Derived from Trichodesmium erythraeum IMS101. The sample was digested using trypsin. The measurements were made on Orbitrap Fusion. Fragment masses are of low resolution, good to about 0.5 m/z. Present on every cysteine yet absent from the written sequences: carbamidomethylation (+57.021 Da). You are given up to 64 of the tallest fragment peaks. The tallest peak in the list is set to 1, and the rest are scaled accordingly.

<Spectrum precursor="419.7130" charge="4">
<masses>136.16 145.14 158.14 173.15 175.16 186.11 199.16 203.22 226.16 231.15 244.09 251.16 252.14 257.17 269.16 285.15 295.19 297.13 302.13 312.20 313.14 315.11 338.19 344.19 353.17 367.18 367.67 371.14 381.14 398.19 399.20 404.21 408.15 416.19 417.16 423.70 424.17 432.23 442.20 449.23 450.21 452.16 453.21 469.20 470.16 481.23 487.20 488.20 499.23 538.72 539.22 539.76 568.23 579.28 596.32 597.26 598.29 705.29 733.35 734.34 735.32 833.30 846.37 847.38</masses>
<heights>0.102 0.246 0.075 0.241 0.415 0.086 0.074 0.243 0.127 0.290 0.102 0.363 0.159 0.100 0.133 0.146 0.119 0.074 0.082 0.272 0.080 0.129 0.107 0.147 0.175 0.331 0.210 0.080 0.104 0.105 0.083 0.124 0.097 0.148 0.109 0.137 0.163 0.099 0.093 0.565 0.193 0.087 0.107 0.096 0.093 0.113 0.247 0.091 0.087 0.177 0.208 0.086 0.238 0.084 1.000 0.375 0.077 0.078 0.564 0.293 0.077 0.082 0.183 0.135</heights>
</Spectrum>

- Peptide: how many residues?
  Residue count: 14.

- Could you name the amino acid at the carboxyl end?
  Arginine, written R.

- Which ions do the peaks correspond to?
  145.14 a2
158.14 y1-NH3
173.15 b2
175.16 y1
295.19 y2-NH3
302.13 b3
312.20 y2
367.18 y5 2+
398.19 b4-H2O
416.19 b4
423.70 y6 2+
432.23 y3-NH3
449.23 y3
450.21 y3 iso1
469.20 b5-H2O
487.20 b5
538.72 y8 2+
579.28 y4-NH3
596.32 y4
597.26 y4 iso1
733.35 y5
734.34 y5 iso1
846.37 y6

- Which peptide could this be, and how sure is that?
    TAENAITEIHFHHR (99%)

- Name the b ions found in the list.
  b2, b3, b4 and b5.

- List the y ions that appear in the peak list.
  y1, y2, y3, y4, y5, y6 and y8.

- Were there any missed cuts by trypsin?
  None present.